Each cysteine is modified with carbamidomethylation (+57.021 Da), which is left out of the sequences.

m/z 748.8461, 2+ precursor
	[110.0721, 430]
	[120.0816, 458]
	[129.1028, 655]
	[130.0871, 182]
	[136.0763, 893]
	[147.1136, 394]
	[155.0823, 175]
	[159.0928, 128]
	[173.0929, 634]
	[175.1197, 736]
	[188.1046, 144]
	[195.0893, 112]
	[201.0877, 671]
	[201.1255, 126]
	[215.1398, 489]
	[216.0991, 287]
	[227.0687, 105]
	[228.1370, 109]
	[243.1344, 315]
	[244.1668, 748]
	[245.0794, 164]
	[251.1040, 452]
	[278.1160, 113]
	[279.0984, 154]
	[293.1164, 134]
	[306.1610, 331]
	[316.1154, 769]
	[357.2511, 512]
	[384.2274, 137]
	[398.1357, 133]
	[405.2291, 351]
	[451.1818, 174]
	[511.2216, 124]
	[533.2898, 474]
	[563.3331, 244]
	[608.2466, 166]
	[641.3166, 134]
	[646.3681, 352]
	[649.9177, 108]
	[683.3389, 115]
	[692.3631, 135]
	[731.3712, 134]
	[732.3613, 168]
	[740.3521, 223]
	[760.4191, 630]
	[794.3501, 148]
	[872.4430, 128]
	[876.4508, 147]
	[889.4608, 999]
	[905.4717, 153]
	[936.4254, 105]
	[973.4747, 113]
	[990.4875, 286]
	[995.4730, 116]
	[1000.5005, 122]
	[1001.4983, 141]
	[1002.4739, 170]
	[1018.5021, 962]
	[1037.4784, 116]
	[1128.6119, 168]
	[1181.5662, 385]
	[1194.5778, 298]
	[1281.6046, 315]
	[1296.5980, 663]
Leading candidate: AEDYEENLQVMR, 0.99
Precursor mass error: +10.9 ppm; Bonds covered: 10 of 11; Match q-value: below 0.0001; Protein: Kinesin-like protein KIF23 (KIF23, Q02241); Stretches of unproven order: A1-E2
What each peak is:
	[110.0721, 430] unknown
	[120.0816, 458] unknown
	[129.1028, 655] unknown
	[130.0871, 182] unknown
	[136.0763, 893] imm. Y
	[147.1136, 394] unknown
	[155.0823, 175] unknown
	[159.0928, 128] unknown
	[173.0929, 634] a_2
	[175.1197, 736] y_1
	[188.1046, 144] unknown
	[195.0893, 112] unknown
	[201.0877, 671] b_2
	[201.1255, 126] unknown
	[215.1398, 489] unknown
	[216.0991, 287] unknown
	[227.0687, 105] ED-H2O internal
	[228.1370, 109] NL internal
	[243.1344, 315] unknown
	[244.1668, 748] unknown
	[245.0794, 164] ED internal
	[251.1040, 452] DY-CO internal
	[278.1160, 113] unknown
	[279.0984, 154] DY internal
	[293.1164, 134] YE internal
	[306.1610, 331] y_2
	[316.1154, 769] b_3
	[357.2511, 512] unknown
	[384.2274, 137] unknown
	[398.1357, 133] unknown
	[405.2291, 351] y_3
	[451.1818, 174] unknown
	[511.2216, 124] unknown
	[533.2898, 474] y_4
	[563.3331, 244] unknown
	[608.2466, 166] unknown
	[641.3166, 134] unknown
	[646.3681, 352] y_5
	[649.9177, 108] unknown
	[683.3389, 115] unknown
	[692.3631, 135] unknown
	[731.3712, 134] unknown
	[732.3613, 168] unknown
	[740.3521, 223] unknown
	[760.4191, 630] y_6
	[794.3501, 148] unknown
	[872.4430, 128] unknown
	[876.4508, 147] unknown
	[889.4608, 999] y_7
	[905.4717, 153] unknown
	[936.4254, 105] unknown
	[973.4747, 113] unknown
	[990.4875, 286] unknown
	[995.4730, 116] unknown
	[1000.5005, 122] y_8-H2O
	[1001.4983, 141] y_8-H2O isotope
	[1002.4739, 170] unknown
	[1018.5021, 962] y_8
	[1037.4784, 116] unknown
	[1128.6119, 168] unknown
	[1181.5662, 385] y_9
	[1194.5778, 298] unknown
	[1281.6046, 315] unknown
	[1296.5980, 663] y_10

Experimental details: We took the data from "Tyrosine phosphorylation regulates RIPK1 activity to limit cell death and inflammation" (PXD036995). Source organism: Homo sapiens. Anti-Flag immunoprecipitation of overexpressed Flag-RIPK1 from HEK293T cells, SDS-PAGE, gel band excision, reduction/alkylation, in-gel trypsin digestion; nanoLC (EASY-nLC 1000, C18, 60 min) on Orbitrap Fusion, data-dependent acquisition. The sample: strain: HEK293T; material: cells; genotype: overexpression of Flag-tagged human RIPK1; treatment: anti-Flag pull-down of Flag-RIPK1; extract: anti-Flag immunoprecipitate, in-gel tryptic digest. Protein cleavage by trypsin. The instrument in this experiment was Orbitrap Fusion; ions were fragmented by HCD.